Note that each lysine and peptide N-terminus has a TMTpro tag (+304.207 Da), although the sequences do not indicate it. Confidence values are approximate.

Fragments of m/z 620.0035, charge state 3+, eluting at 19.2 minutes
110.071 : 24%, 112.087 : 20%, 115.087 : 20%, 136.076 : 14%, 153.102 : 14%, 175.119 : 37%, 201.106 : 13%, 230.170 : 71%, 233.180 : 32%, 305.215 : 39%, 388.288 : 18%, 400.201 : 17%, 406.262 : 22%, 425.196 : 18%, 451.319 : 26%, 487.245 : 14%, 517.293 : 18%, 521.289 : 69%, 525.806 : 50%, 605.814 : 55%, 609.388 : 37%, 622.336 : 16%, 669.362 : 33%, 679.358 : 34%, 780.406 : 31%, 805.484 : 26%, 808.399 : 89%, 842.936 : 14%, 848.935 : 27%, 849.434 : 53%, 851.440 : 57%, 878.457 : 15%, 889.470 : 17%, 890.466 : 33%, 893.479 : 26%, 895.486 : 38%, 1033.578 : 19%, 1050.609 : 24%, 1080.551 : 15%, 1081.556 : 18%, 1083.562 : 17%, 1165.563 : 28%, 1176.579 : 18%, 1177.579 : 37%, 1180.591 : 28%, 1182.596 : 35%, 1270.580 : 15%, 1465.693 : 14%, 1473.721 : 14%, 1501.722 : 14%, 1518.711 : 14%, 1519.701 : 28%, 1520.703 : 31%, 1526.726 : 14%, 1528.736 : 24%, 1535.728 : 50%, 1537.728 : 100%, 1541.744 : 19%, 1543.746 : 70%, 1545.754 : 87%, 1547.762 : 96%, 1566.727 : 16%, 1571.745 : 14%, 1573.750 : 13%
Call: TDTGEPMGRGTK [firm]
Modifications: only the fixed ones | Calculated monoisotopic mass: 1856.9911 Da | Precursor mass error: -1.3 ppm | Backbone bonds with an ion: 7 of 11 | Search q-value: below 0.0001 | Taxon: Homo sapiens | Neutral mass: 1856.989 Da | Order not fixed by the main ion series: P6-R9, G10-T11
Annotation:
110.071 : 24% <n/a>, 112.087 : 20% <immonium R-NH3>, 115.087 : 20% <n/a>, 136.076 : 14% <n/a>, 153.102 : 14% <n/a>, 175.119 : 37% <n/a>, 201.106 : 13% <n/a>, 230.170 : 71% <n/a>, 233.180 : 32% <n/a>, 305.215 : 39% <cleaved tag>, 388.288 : 18% <n/a>, 400.201 : 17% <n/a>, 406.262 : 22% <b1+>, 425.196 : 18% <n/a>, 451.319 : 26% <y1+>, 487.245 : 14% <n/a>, 517.293 : 18% <y7-NH3++>, 521.289 : 69% <b2+>, 525.806 : 50% <y7++>, 605.814 : 55% <n/a>, 609.388 : 37% <y3+>, 622.336 : 16% <b3+>, 669.362 : 33% <y10++>, 679.358 : 34% <b4+>, 780.406 : 31% <a5+>, 805.484 : 26% <y5-NH3+>, 808.399 : 89% <b5+>, 842.936 : 14% <n/a>, 848.935 : 27% <n/a>, 849.434 : 53% <n/a>, 851.440 : 57% <n/a>, 878.457 : 15% <n/a>, 889.470 : 17% <n/a>, 890.466 : 33% <n/a>, 893.479 : 26% <n/a>, 895.486 : 38% <n/a>, 1033.578 : 19% <y7-NH3+>, 1050.609 : 24% <y7+>, 1080.551 : 15% <n/a>, 1081.556 : 18% <n/a>, 1083.562 : 17% <n/a>, 1165.563 : 28% <n/a>, 1176.579 : 18% <n/a>, 1177.579 : 37% <n/a>, 1180.591 : 28% <n/a>, 1182.596 : 35% <n/a>, 1270.580 : 15% <n/a>, 1465.693 : 14% <n/a>, 1473.721 : 14% <n/a>, 1501.722 : 14% <n/a>, 1518.711 : 14% <n/a>, 1519.701 : 28% <n/a>, 1520.703 : 31% <n/a>, 1526.726 : 14% <n/a>, 1528.736 : 24% <n/a>, 1535.728 : 50% <n/a>, 1537.728 : 100% <n/a>, 1541.744 : 19% <n/a>, 1543.746 : 70% <n/a>, 1545.754 : 87% <n/a>, 1547.762 : 96% <n/a>, 1566.727 : 16% <n/a>, 1571.745 : 14% <n/a>, 1573.750 : 13% <n/a>

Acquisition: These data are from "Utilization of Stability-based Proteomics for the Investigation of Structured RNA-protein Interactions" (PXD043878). In terms of species, the sample is from Homo sapiens. Conditions of this sample: strain: LNCaP; material: nuclear lysate. Digest: trypsin. Run on Orbitrap Exploris 480, fragmented with HCD.